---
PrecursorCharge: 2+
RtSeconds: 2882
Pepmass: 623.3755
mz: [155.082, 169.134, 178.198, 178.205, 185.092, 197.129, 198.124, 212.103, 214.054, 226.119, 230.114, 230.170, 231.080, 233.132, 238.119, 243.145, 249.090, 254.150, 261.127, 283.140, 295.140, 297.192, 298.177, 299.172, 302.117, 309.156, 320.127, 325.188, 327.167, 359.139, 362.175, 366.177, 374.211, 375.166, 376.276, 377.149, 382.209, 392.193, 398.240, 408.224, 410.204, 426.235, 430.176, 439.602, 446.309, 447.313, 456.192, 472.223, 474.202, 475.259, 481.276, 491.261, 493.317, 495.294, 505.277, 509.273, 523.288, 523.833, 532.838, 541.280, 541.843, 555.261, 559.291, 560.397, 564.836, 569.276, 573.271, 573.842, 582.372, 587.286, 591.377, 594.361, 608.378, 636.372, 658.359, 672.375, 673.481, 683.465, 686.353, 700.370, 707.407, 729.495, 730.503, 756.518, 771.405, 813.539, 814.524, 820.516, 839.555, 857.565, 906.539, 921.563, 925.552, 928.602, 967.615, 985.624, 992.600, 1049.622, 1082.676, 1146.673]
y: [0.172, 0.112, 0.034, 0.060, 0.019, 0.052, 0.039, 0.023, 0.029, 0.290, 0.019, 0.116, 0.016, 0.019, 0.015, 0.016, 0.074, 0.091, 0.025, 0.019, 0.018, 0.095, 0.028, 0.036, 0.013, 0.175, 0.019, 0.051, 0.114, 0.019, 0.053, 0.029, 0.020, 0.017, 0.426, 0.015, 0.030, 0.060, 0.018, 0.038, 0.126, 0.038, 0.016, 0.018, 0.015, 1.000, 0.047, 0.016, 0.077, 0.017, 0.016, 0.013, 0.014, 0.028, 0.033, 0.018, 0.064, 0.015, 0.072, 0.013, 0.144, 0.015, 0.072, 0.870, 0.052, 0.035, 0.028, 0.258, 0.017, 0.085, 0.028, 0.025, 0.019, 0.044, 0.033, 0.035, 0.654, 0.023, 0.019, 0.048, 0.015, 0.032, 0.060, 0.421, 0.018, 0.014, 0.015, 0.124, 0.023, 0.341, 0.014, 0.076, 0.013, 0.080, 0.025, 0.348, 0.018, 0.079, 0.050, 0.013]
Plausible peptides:
* VPGATM[Oxidation]LLAK[TMT6plex] | 99%
Mods: oxidation on M6 and a TMT 6/10/11-plex tag on K10
Monoisotopic mass: 1244.7365 Da
Precursor error: -0.1 ppm
Backbone bonds with an ion: 9 of 9
Species: Mus musculus
Measured neutral mass: 1244.736 Da
Order not fixed by the main ion series: none
Peaks accounted for: 447.313 y2, 560.397 y3, 673.481 y4, 376.276 y1, 756.518 y5-CH4SO, 985.624 y8-CH4SO, 857.565 y6-CH4SO, 226.119 internal-PGA, 573.842 y9 2+, 155.082 internal-PG, 541.843 y9-CH4SO 2+, 820.516 y5, 230.170 tag ion, 327.167 internal-PGAT, 169.134 a2, 297.192 a4, 254.150 b3, 587.286 internal-PGATM[Oxidation]L, 928.602 y7-CH4SO, 1049.622 y8, 474.202 internal-PGATM[Oxidation], 921.563 y6, 249.090 internal-TM[Oxidation], 362.175 internal-TM[Oxidation]L, 564.836 y9-H2O 2+, 197.129 b2, 325.188 b4, 1082.676 y9-CH4SO, 426.235 b5, 408.224 b5-H2O, 658.359 a7, 591.377 prec-CH4SO 2+, 573.271 b6, 261.127 internal-M[Oxidation]L, 212.103 internal-GAT-H2O, 374.211 internal-M[Oxidation]LL, 230.114 internal-GAT, 233.132 internal-M[Oxidation]L-CO, 686.353 b7, 320.127 internal-ATM[Oxidation], 992.600 y7, 509.273 b6-CH4SO, 398.240 a5, 475.259 internal-TM[Oxidation]LL, 231.080 internal-TM[Oxidation]-H2O, 555.261 b6-H2O, 377.149 internal-GATM[Oxidation], 1146.673 y9, 302.117 internal-ATM[Oxidation]-H2O

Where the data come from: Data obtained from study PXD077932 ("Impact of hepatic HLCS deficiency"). Organism(s): Mus musculus. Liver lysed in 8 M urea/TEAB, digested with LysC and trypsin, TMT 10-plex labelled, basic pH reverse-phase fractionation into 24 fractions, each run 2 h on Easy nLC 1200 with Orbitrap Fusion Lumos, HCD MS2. Conditions of this sample: run type: fraction series; material: liver; genotype: Hlcs floxed; time: 24 h fasted; tmt mix: eGFP-injected control and iCre-injected Hlcs liver knockout; fraction: 3. Proteins were digested with trypsin. Which instrument and fragmentation? Orbitrap Fusion Lumos and HCD.